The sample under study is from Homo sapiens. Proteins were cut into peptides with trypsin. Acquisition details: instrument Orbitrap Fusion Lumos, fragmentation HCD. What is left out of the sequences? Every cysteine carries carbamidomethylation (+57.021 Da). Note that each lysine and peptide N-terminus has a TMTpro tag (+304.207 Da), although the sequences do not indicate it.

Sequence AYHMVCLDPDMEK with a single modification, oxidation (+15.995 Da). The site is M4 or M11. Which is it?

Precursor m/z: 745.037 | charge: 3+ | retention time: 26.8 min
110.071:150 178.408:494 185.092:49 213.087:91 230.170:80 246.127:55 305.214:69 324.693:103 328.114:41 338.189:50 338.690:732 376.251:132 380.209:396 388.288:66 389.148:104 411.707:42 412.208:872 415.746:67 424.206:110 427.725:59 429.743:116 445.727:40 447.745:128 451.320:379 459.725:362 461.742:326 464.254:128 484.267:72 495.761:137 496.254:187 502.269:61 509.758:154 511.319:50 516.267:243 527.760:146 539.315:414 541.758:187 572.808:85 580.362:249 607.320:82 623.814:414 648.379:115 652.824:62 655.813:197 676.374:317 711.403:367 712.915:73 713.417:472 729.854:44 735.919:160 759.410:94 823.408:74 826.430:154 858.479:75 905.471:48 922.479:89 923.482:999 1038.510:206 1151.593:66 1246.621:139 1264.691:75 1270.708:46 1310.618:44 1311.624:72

The modification is placed on M4, which gives AYHM(ox)VCLDPDMEK. The assignment to M4 agrees with b4++ at 412.208, y3 at 711.403 and y5 at 923.482, while the assignment to M11 does not.

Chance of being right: 99%
Peak assignments:
451.32,y1
580.36,y2
711.40,y3
826.43,y4
923.48,y5
1038.51,y6
1151.59,y7
1311.62,y8
376.25,b1
539.32,b2
676.37,b3
338.69,b3++
823.41,b4
412.21,b4++
922.48,b5
461.74,b5++
541.76,b6++
1310.62,b8
655.81,b8++
905.47,y5-H2O
759.41,b4-CH4SO
858.48,b5-CH4SO
1246.62,b8-CH4SO
511.32,a2
648.38,a3
185.09,DP-CO internal
213.09,DP internal
328.11,DPD internal
389.15,CLD internal
110.07,immonium H
305.21,tag ion